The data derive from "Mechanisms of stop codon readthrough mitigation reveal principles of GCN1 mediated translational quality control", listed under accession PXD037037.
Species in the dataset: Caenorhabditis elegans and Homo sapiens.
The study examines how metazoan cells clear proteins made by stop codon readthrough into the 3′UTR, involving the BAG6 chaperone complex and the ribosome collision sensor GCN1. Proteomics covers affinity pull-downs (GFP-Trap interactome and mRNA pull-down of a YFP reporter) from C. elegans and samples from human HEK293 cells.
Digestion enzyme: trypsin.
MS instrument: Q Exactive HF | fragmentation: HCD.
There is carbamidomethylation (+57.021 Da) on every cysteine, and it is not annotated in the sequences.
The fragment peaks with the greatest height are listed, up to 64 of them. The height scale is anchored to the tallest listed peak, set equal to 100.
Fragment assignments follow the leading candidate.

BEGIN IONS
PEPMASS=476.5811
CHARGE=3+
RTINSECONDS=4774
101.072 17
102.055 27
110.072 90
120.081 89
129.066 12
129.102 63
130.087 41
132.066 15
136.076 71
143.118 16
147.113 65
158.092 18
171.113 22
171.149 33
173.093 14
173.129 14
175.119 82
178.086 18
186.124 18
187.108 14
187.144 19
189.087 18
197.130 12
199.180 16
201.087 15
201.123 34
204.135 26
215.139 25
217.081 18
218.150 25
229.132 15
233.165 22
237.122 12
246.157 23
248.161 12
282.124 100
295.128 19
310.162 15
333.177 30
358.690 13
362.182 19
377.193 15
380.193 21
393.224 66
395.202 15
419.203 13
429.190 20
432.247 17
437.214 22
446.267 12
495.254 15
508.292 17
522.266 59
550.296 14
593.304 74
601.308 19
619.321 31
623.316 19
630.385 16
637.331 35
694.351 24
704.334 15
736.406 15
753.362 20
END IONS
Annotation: {"102.06": "a1", "110.07": "imm H", "120.08": "imm F", "143.12": "int(GI-CO)", "158.09": "y1-NH3", "171.11": "int(GI)", "173.09": "int(TA)", "173.13": "int(IS-CO)", "175.12": "y1", "201.09": "int(AE)", "201.12": "int(IS)", "215.14": "a2", "229.13": "y2-NH3", "246.16": "y2", "310.16": "b6-H2O 2+", "358.69": "b7-H2O 2+", "362.18": "b3-H2O", "380.19": "b3", "393.22": "y3", "395.20": "int(HGIS)", "419.20": "b4-H2O", "437.21": "b4", "522.27": "y4", "550.30": "b5", "593.30": "y5", "619.32": "b6-H2O", "637.33": "b6", "694.35": "y6"}
Hits:
#1 ELHGISPTAEFAR 99%
Mods: none
Precursor mass error: +0.7 ppm
Matched intensity: 50%
Bonds covered: 10 of 12
Taxon: Caenorhabditis elegans
Precursor neutral mass: 1426.721 Da
Stretches of unproven order: E1-H3